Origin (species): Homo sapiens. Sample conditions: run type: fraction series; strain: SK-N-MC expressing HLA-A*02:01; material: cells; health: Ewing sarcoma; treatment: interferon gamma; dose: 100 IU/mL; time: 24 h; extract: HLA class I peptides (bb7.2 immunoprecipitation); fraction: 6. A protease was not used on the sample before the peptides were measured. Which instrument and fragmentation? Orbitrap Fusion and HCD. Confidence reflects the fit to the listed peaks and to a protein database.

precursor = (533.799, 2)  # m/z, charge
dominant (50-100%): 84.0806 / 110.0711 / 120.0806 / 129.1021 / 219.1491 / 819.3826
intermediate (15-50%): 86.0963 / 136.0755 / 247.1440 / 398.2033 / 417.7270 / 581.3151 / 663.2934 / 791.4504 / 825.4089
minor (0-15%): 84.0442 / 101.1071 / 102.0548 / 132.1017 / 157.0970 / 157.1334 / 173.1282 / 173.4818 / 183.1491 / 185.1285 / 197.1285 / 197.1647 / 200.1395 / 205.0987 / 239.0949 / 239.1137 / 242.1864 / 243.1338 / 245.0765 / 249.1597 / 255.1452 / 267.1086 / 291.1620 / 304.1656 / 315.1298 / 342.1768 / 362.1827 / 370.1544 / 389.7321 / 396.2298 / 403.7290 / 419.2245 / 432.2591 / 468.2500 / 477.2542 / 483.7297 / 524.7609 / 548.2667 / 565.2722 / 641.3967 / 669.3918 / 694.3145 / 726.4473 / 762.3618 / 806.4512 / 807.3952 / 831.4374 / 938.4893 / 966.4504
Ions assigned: 132.1017 y1 +L; 398.2033 y3 +HE; 825.4089 y7; 938.4893 y8 +L; 242.1864 b2 +KL; 669.3918 b6; 806.4512 b7 +H; 403.7290 b7++; 468.2500 b8++ +E; 243.1338 y2-H2O; 247.1440 y4-H2O++; 304.1656 y5-H2O++; 807.3952 y7-H2O; 101.1071 a1; 641.3967 a6; 315.1298 AEN internal; 84.0442 imm(E-H2O); 84.0806 imm(K-NH3); 86.0963 imm(L/I); 102.0548 imm(E); 110.0711 imm(H)
Suggested sequence: KLAENIHEL
ID confidence: 98%
Modified residues: none; Calculated monoisotopic mass: 1065.5819 Da; Intensity explained: 39%; Bond coverage: 5 of 8; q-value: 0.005; Measured neutral mass: 1065.583 Da; Residues the ladder does not order: A3-I6